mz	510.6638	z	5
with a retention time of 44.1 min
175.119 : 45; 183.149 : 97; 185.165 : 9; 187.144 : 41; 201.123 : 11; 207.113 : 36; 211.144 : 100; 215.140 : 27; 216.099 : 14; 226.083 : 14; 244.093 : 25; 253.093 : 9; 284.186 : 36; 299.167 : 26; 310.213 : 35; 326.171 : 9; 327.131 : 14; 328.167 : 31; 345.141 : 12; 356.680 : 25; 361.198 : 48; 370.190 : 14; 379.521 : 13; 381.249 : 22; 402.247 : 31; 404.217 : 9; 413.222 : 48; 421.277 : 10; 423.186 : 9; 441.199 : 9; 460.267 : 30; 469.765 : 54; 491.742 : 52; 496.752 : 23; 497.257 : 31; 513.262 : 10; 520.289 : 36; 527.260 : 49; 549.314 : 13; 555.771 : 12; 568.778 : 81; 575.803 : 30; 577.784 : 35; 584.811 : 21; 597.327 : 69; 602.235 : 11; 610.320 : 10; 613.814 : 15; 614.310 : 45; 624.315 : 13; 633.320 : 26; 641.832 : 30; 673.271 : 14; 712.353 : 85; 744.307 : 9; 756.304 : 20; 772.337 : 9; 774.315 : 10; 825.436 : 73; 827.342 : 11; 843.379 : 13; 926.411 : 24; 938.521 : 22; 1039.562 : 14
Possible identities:
- PLVAPHHDDATLNETLLDHVWR, probability 99%
Mods: none
Theoretical neutral mass: 2548.2823 Da
Backbone bonds with an ion: 16 of 21
Protein's organism: Myxococcus xanthus
Precursor neutral mass: 2548.283 Da
Residues the ladder does not order: P1-L2, P5-D9
Ions assigned:
175.12	y1
361.20	y2
460.27	y3
597.33	y4
299.17	y4++
712.35	y5
356.68	y5++
825.44	y6
413.22	y6++
938.52	y7
469.77	y7++
1039.56	y8
520.29	y8++
584.81	y9++
641.83	y10++
211.14	b2
310.21	b3
381.25	b4
491.74	b9++
328.17	b9+++
527.26	b10++
577.78	b11++
404.22	y6-H2O++
575.80	y9-H2O++
633.32	y10-NH3++
568.78	b11-H2O++
183.15	a2
187.14	internal TL-CO
215.14	internal TL
216.10	internal NE-CO
226.08	internal NE-H2O
244.09	internal NE
253.09	internal HD
327.13	internal NET-H2O
345.14	internal NET
602.24	internal PHHDD
673.27	internal PHHDDA

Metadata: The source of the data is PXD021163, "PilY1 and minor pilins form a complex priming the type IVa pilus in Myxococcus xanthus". Biological source: Myxococcus xanthus DK 1622. Sample details: strain: DK1622 derivative. Proteolytic enzyme: trypsin. Tandem mass spectra were obtained on Q Exactive.